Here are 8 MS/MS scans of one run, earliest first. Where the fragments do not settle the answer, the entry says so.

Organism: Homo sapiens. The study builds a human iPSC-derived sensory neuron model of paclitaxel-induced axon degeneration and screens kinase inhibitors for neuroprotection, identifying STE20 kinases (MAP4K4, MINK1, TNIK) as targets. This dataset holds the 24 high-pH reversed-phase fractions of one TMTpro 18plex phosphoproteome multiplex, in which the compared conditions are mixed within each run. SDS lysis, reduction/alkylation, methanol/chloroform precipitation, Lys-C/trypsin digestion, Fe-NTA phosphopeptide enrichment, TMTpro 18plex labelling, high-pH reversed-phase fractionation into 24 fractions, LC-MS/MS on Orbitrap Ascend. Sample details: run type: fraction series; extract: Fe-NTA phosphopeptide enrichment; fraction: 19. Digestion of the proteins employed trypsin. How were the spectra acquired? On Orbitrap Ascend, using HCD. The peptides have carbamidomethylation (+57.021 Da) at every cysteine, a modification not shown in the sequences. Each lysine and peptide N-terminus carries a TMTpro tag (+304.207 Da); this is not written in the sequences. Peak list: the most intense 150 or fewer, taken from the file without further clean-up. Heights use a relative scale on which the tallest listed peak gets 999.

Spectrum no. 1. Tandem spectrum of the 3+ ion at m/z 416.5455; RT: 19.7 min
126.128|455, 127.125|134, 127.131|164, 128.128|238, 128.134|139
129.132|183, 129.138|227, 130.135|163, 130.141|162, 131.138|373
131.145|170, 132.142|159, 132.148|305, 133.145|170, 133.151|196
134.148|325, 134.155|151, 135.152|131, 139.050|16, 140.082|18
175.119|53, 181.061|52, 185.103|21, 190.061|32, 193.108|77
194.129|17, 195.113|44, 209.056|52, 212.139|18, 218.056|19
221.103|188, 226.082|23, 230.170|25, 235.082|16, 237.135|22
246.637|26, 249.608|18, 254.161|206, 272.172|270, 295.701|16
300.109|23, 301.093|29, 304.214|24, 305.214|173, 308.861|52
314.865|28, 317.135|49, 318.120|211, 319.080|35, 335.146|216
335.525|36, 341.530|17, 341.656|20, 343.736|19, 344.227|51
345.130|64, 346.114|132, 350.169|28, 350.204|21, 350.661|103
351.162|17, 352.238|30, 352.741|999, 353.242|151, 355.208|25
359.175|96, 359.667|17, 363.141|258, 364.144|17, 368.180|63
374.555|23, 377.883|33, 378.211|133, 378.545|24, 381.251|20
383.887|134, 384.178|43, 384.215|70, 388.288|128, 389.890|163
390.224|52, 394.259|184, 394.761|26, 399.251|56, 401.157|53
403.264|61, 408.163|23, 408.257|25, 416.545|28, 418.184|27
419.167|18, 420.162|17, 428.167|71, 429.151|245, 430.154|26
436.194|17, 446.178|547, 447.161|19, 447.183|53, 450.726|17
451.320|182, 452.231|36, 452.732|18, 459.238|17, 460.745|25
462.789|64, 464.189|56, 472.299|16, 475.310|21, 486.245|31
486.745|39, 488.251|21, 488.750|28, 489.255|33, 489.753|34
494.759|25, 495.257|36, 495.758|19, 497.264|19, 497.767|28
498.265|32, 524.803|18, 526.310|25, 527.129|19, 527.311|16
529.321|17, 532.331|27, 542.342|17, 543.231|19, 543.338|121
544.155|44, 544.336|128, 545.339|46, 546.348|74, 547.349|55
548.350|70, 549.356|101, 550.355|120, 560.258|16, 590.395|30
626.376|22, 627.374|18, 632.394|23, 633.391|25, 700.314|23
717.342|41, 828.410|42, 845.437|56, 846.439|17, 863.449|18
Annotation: -
Peptide: no confident match

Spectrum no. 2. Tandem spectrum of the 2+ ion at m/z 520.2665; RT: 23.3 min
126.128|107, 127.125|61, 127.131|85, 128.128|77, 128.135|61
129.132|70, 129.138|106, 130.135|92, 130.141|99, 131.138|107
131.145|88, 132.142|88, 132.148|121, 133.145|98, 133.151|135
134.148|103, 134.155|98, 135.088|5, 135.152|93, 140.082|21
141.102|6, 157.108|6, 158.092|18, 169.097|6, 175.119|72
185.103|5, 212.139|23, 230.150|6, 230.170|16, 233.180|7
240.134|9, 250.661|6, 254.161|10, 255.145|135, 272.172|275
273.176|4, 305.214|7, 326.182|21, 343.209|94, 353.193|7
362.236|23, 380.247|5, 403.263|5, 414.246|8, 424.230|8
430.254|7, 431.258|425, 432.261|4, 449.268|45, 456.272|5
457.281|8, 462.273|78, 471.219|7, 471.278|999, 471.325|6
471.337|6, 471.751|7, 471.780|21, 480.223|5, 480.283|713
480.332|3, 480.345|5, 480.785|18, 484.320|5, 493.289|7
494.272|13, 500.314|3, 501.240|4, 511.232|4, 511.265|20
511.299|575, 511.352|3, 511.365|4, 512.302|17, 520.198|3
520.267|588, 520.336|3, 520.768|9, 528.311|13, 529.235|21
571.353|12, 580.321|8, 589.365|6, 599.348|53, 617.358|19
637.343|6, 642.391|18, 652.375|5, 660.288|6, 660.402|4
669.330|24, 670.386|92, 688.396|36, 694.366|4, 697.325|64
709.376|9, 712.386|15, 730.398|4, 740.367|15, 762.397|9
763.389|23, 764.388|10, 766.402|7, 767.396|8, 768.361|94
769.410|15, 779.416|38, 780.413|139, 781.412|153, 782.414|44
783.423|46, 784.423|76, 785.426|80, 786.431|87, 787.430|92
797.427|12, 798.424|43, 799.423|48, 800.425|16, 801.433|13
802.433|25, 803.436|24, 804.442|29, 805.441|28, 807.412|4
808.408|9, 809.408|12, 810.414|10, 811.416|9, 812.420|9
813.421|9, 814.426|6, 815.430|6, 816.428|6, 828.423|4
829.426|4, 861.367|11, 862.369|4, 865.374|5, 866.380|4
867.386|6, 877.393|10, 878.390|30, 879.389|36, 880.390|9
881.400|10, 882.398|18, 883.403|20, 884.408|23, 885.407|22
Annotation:
- reporter ion, 126.128
- reporter ion, 127.125
- reporter ion, 127.131
- reporter ion, 128.128
- reporter ion, 128.135
- reporter ion, 129.132
- reporter ion, 129.138
- reporter ion, 130.135
- reporter ion, 130.141
- reporter ion, 131.138
- reporter ion, 131.145
- reporter ion, 132.142
- reporter ion, 132.148
- reporter ion, 133.145
- reporter ion, 133.151
- reporter ion, 134.148
- reporter ion, 134.155
- reporter ion, 135.152
- int. PA-CO, 141.102
- y1-H2O, 157.108
- y1-NH3, 158.092
- int. PA, 169.097
- y1, 175.119
- int. PAA, 240.134
- y2-H2O, 254.161
- y2-NH3, 255.145
- y2, 272.172
- y2 13C, 273.176
- cleaved tag, 305.214
- y3-NH3, 326.182
- y3, 343.209
- y4, 414.246
- b2-H3PO4, 431.258
- b2-H3PO4 13C, 432.261
- p-H3PO4++, 471.278
- y5-NH3, 494.272
- a2, 501.240
- p-H2O++, 511.265
- y5, 511.299
- y5 13C, 512.302
- p++, 520.267
- p++ 13C, 520.768
- b3-H3PO4, 528.311
- b2, 529.235
- b4-H3PO4, 599.348
- a4, 669.330
- b5-H3PO4, 670.386
- b4, 697.325
- a5, 740.367
- b5, 768.361
Peptide: S[Phospho]GPAAPR
Confidence: 35%

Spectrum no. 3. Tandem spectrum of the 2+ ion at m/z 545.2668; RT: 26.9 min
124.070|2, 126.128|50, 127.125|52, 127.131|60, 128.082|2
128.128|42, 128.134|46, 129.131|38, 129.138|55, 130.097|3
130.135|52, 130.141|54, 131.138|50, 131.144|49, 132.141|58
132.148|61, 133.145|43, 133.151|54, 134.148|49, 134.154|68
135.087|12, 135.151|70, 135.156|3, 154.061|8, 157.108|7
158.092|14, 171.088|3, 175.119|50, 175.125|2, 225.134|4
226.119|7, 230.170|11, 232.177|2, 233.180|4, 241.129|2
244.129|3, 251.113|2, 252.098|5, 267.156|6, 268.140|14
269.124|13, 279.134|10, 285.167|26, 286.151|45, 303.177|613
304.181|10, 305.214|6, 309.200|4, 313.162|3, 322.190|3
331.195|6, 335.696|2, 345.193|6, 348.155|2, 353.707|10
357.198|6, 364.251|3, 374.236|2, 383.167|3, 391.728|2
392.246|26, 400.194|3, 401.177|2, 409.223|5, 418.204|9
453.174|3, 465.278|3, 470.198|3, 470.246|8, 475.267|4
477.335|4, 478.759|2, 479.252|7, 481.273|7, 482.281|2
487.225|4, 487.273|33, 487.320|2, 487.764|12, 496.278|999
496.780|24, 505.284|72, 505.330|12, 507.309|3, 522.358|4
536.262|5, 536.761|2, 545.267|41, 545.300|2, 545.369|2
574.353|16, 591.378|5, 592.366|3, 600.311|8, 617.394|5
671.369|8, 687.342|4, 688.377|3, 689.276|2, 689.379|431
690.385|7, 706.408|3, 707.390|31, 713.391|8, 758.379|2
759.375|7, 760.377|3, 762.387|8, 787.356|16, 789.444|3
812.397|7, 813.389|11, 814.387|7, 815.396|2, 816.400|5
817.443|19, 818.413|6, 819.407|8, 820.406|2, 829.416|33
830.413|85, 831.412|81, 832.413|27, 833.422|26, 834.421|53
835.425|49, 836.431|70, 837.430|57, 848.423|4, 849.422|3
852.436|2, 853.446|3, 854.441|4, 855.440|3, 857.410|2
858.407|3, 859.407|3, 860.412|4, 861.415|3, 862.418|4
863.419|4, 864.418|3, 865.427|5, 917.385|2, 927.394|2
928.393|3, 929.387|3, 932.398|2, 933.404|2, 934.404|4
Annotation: -
Peptide: no confident match

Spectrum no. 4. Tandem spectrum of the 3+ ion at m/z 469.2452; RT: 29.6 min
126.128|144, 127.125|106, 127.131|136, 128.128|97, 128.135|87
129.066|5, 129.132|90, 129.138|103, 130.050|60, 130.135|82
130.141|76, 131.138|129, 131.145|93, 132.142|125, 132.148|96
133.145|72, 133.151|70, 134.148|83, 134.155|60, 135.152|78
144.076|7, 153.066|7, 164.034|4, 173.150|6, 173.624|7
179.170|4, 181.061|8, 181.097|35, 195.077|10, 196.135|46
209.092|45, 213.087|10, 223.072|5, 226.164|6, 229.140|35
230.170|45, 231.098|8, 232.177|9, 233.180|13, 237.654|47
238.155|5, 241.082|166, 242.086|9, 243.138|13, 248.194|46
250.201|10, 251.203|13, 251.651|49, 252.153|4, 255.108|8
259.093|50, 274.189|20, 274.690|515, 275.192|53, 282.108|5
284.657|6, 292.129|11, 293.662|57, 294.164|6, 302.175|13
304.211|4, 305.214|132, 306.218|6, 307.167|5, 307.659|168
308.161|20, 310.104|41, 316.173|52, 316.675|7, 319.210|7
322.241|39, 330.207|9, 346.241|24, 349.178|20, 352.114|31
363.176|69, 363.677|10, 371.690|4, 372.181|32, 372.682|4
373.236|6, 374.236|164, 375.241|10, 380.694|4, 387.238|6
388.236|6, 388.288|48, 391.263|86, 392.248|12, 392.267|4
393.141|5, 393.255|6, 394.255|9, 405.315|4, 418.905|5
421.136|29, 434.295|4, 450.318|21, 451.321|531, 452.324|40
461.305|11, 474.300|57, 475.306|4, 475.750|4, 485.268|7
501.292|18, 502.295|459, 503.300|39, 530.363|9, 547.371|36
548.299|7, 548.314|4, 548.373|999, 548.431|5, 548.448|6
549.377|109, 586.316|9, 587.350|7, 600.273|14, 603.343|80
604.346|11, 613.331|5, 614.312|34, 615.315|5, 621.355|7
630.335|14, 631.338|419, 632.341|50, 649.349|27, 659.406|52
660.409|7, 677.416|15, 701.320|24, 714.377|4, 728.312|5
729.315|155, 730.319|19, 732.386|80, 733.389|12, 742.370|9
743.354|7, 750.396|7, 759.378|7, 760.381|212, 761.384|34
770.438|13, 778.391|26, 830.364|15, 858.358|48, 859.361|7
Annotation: -
Peptide: no reliable match

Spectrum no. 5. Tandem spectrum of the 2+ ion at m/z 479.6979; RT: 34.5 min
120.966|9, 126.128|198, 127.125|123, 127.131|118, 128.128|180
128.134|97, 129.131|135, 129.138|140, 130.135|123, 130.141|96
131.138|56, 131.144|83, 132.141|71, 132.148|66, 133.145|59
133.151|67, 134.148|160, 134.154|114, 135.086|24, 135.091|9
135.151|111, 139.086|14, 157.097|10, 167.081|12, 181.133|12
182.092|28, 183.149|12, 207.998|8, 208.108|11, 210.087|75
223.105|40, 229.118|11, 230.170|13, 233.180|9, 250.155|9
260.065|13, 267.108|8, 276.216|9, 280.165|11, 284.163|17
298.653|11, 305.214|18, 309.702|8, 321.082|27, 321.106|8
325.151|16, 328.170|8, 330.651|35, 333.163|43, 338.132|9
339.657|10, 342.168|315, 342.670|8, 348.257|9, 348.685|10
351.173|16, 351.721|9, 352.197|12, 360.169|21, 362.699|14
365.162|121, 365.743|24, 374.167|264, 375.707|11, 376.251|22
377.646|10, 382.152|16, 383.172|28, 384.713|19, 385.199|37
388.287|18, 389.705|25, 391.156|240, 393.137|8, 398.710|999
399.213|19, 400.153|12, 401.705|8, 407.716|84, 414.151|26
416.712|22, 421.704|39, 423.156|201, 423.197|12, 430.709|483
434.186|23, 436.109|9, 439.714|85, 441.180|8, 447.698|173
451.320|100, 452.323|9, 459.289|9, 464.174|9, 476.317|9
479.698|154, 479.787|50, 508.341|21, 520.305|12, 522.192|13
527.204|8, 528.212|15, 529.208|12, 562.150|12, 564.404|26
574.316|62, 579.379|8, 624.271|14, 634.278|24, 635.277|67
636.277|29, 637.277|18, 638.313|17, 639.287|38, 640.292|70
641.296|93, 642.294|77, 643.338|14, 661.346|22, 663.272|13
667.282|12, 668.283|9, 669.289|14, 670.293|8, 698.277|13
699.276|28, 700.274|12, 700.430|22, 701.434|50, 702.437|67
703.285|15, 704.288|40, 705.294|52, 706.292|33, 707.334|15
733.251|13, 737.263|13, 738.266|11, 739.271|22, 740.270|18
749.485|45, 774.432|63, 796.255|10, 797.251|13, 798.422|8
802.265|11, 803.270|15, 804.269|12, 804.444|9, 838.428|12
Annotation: -
Peptide: unassigned

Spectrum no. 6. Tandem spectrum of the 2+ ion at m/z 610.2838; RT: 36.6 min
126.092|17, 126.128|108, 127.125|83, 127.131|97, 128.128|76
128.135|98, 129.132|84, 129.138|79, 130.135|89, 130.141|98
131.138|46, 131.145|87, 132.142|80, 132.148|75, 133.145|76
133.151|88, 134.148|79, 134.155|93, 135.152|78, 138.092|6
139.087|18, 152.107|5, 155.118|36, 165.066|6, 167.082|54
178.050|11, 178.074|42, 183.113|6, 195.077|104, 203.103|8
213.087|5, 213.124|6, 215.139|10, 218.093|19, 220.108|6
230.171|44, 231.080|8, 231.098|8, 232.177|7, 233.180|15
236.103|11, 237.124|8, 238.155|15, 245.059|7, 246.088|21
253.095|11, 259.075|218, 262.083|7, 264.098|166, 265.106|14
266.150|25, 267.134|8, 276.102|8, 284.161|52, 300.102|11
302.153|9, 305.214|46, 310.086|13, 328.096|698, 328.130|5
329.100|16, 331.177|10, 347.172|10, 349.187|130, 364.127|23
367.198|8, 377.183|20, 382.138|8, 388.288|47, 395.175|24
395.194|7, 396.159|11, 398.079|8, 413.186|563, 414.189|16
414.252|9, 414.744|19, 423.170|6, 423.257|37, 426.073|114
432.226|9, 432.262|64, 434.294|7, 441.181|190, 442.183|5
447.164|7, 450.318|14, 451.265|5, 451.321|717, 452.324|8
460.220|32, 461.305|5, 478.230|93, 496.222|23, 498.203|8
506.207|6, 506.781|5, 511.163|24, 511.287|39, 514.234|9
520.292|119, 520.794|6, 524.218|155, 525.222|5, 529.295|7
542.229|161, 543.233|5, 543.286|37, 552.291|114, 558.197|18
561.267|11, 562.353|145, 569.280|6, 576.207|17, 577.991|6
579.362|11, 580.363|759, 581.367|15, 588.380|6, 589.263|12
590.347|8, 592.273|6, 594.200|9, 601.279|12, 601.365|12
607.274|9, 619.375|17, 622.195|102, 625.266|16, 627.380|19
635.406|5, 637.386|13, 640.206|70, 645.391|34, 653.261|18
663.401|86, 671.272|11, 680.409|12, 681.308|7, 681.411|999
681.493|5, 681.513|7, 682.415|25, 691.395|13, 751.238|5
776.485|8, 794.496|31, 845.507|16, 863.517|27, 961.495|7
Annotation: -
Peptide: not identified

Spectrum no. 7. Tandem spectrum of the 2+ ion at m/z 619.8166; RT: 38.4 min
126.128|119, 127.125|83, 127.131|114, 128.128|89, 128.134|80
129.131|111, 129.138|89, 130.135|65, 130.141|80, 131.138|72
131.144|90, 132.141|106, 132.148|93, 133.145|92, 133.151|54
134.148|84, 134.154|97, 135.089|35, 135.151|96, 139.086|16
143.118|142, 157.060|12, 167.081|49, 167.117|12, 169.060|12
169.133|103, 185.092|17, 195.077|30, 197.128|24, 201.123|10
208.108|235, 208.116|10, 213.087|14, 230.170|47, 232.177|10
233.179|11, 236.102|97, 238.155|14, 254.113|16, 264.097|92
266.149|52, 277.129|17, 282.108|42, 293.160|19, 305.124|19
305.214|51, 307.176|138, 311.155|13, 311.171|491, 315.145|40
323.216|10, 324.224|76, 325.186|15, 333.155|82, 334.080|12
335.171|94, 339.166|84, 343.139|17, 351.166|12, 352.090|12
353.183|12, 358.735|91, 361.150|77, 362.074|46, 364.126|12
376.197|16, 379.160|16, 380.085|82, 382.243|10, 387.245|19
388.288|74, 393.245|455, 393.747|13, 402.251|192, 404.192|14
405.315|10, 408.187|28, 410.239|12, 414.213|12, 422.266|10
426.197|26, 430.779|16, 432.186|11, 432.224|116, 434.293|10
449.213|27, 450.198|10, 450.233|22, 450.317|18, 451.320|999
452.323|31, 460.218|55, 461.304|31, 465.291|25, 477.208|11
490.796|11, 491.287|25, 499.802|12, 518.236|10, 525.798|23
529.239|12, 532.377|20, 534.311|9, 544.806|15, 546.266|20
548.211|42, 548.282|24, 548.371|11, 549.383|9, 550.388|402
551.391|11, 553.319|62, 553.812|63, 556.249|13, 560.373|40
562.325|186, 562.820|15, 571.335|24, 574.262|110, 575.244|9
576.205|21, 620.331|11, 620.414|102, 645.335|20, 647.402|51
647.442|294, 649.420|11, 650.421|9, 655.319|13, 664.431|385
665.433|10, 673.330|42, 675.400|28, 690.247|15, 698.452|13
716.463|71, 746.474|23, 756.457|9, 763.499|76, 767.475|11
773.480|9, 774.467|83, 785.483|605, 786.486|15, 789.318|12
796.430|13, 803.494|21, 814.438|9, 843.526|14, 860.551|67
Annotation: -
Peptide: none found

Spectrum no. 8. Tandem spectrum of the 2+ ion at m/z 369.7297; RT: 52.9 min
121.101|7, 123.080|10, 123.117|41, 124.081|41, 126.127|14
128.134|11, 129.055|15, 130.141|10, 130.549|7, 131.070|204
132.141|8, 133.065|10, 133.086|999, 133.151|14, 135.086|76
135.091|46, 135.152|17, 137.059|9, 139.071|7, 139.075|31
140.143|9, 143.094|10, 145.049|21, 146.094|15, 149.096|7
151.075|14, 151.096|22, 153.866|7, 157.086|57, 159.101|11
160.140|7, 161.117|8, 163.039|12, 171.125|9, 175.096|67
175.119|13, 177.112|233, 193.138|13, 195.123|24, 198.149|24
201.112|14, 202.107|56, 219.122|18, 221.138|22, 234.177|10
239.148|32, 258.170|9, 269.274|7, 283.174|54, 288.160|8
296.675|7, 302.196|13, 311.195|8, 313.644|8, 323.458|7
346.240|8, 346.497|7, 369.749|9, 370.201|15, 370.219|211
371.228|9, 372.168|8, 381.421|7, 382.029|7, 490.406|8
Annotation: -
Peptide: unassigned